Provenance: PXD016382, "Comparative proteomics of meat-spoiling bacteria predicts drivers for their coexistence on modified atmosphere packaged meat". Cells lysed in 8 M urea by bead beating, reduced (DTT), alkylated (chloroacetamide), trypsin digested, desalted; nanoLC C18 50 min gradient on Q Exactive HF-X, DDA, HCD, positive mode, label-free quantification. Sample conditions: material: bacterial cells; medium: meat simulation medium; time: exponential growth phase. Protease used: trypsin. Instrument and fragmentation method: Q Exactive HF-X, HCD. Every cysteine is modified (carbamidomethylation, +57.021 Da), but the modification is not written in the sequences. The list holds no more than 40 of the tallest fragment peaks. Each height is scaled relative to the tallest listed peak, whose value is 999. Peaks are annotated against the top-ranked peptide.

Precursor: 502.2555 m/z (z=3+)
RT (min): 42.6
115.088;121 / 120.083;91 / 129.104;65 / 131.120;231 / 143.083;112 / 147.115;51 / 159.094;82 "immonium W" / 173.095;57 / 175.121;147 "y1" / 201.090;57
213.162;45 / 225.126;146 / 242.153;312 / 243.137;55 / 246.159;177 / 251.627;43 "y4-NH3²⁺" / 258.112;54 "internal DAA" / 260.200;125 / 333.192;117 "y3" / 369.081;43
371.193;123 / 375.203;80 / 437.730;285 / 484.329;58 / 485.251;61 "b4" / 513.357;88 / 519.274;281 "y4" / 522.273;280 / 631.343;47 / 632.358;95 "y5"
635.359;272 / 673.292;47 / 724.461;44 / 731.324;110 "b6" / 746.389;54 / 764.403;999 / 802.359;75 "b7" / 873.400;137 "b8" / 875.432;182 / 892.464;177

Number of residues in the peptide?
Residues: 13.

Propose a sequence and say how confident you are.
RAQEMDAAIWGTR, 0.99

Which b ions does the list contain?
b4, b6, b7 and b8.

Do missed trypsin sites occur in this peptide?
n = 1; after R1.